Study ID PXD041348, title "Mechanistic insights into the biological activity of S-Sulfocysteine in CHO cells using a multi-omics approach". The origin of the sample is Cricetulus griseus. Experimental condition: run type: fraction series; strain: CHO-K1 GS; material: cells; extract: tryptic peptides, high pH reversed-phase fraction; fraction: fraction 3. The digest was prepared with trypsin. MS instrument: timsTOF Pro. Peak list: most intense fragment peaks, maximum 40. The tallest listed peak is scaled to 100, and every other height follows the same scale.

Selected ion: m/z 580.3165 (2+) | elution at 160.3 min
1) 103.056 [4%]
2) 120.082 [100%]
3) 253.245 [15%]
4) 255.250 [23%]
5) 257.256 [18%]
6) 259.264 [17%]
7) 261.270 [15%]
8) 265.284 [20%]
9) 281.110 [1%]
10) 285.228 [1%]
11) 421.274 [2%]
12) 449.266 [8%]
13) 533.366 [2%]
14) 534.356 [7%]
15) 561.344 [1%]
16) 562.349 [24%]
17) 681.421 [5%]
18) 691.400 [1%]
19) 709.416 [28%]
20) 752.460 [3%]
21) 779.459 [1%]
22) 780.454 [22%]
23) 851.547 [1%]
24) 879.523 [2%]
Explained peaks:
m/z 120.082: immonium F
m/z 281.110: y2
m/z 421.274: a2
m/z 449.266: b2
m/z 534.356: a3
m/z 562.349: b3
m/z 681.421: a4
m/z 691.400: b4-H2O
m/z 709.416: b4
m/z 752.460: a5
m/z 780.454: b5
m/z 879.523: b6
What it could be:
  [TMTpro]-GSIFAVFD - 98%
Modified residues: a TMTpro tag on the N-terminus | Chemical formula: C49[13C]7H83N9[15N]2O15 | Calculated mass: 1158.6246 Da | Precursor mass error: -5.3 ppm | Backbone bonds with an ion: 5 of 7 | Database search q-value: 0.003 | Source protein: Lupus La protein homolog (Ssb, G3GU92) | Location: 152-159 | Protein's organism: Cricetulus griseus | Neutral mass: 1158.618 Da | Order not shown by the fragments: G1-S2, F7-D8